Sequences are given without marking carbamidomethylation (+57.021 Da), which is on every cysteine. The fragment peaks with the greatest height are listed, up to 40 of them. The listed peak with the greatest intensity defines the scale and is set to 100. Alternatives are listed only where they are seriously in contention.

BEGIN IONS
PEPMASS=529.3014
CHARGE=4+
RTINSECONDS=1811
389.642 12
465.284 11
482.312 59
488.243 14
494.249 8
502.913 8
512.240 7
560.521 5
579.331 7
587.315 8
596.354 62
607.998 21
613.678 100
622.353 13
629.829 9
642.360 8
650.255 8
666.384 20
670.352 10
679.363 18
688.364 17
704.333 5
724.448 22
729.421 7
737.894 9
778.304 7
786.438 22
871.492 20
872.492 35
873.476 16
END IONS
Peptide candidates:
#1 FKPGIDEKTFNLKNPPLR - 0.90
Error: +3.8 ppm; Explained intensity: 55%; Bond coverage: 6 of 17
Annotation:
613.678  y16^3
596.354  y5
482.312  y4
786.438  y13^2
724.448  y6
871.492  y15^2
465.284  y4-17
512.240  internal PGIDE
579.331  y5-17

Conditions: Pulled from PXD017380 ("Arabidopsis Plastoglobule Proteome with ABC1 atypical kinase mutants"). Sample source (organism): Arabidopsis thaliana. The proteins were cleaved with trypsin. Acquisition was done on Q Exactive.